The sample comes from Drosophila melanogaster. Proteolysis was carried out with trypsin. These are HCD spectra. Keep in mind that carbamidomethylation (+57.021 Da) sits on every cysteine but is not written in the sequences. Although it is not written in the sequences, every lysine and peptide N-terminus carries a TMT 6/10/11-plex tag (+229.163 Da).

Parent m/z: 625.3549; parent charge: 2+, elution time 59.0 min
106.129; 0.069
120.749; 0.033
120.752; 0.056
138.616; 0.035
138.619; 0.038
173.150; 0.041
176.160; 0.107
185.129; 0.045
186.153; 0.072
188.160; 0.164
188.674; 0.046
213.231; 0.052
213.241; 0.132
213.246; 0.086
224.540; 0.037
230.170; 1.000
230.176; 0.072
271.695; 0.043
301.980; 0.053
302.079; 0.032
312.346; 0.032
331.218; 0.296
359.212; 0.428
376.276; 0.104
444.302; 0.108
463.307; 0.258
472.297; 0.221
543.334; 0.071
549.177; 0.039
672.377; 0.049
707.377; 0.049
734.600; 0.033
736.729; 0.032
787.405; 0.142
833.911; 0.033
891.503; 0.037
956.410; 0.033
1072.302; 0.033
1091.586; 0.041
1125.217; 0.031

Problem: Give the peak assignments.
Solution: y1 +K = 376.28; y2 +S = 463.31; y4 +ED = 707.38; y6 +LA = 891.50; b1 +E = 359.21; b2 +L = 472.30; b3 +A = 543.33; b4 +E = 672.38; b5 +D = 787.41; a1 = 331.22; a2 = 444.30; int LA = 185.13; intact tag = 230.17

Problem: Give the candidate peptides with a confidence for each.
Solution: ELAEDSK - 99%